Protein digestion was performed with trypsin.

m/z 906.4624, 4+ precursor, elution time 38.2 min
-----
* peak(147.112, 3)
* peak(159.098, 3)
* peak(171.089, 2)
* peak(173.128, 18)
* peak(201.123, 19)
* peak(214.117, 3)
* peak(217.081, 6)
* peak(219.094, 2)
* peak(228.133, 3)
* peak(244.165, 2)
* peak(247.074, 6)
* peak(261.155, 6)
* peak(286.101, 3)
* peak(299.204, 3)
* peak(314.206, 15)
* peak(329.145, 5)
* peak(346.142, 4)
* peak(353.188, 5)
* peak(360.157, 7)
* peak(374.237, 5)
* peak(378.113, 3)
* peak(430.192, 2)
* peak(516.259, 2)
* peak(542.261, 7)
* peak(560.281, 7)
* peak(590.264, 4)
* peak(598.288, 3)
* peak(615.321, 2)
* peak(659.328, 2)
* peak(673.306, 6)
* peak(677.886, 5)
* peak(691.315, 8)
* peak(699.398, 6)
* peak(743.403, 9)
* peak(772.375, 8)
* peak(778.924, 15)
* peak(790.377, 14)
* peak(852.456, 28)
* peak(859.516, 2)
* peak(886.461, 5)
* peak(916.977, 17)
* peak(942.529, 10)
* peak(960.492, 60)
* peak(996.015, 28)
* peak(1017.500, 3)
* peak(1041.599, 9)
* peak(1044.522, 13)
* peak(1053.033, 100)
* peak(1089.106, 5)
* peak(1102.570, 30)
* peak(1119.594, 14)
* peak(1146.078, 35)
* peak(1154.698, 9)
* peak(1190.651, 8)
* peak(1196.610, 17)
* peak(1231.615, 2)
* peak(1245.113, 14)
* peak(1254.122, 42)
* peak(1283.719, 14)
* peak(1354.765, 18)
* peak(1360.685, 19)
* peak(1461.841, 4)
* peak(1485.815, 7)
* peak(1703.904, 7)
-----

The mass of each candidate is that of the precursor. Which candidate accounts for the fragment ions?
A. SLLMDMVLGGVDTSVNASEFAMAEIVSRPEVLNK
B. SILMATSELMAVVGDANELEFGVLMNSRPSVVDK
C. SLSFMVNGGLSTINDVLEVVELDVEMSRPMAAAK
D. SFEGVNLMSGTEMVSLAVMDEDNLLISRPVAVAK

A - SLLMDMVLGGVDTSVNASEFAMAEIVSRPEVLNK. Looking at matched b and y ions, we get 31 for A, 6 for B, 2 for C and 3 for D.

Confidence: very high, 99%
Identified fragments: y19++ (1053.033) | b9 (960.492) | y23++ (1254.122) | y21++ (1146.078) | y20++ (1102.570) | y18++ (996.015) | y15++ (852.456) | b2 (201.123) | y26++ (1360.685) | a2 (173.128) | y12 (1354.765) | y16++ (916.977) | y22++ (1196.610) | b3 (314.206) | y14++ (778.924) | y23-H2O++ (1245.113) | y11 (1283.719) | b7 (790.377) | y19-NH3++ (1044.522) | y8 (942.529) | y10 (1154.698) | y9 (1041.599) | y13++ (743.403) | b7-H2O (772.375) | b6 (691.315) | y13 (1485.815) | y15 (1703.904) | internal-LMD (360.157) | b5-H2O (542.261) | b5 (560.281) | y6 (699.398) | b6-H2O (673.306) | internal-DT (217.081) | internal-MD (247.074) | y2 (261.155) | y3 (374.237) | y12++ (677.886) | internal-GGVD (329.145) | internal-DMV (346.142) | internal-VN (214.117) | internal-LN (228.133) | b10 (1017.500) | y1 (147.112) | internal-MDM (378.113) | b12 (1231.615)